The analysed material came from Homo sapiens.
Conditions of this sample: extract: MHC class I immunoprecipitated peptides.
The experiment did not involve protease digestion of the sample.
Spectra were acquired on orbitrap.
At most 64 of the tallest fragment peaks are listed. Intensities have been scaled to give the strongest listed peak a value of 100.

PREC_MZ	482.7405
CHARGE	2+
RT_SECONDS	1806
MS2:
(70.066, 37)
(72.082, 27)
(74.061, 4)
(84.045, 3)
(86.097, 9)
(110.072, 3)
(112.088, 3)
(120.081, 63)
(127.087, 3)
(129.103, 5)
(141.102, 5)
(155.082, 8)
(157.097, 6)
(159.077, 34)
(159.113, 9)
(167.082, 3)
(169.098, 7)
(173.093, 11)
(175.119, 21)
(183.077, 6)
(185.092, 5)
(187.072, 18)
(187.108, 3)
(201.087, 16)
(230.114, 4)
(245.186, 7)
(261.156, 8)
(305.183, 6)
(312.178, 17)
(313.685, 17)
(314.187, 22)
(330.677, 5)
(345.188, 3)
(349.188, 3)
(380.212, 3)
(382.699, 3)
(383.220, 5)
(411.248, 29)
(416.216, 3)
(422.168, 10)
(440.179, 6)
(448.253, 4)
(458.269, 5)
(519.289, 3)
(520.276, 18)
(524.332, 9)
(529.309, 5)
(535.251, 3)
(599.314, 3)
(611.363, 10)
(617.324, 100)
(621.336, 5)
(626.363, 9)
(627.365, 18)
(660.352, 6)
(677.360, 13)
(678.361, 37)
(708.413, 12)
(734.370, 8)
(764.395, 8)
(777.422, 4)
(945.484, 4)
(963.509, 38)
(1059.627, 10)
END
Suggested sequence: EAFPSQGTK (95%)
Molecular formula: C42H65N11O15
Share of listed intensity explained: 36%
Bond coverage: 4 of 8
Protein match: Vacuolar protein sorting-associated protein 53 homolog (VPS53, Q5VIR6)
Taxon: Homo sapiens
Annotated peaks: 70.07 = imm(P), 74.06 = imm(T), 84.05 = imm(E-H2O), 120.08 = imm(F), 129.10 = y1-H2O, 173.09 = a2, 183.08 = b2-H2O, 201.09 = b2, 305.18 = y3, 382.70 = y7++, 416.22 = y4-NH3, 520.28 = y5, 599.31 = y6-H2O, 617.32 = y6, 764.40 = y7
Further peaks fit a co-eluting peptide: EAGPSIVHR, charge 2, m/z 483.26; its peaks: 175.12 = y1, 312.18 = y2, 411.25 = y3, 524.33 = y4, 611.36 = y5, 708.41 = y6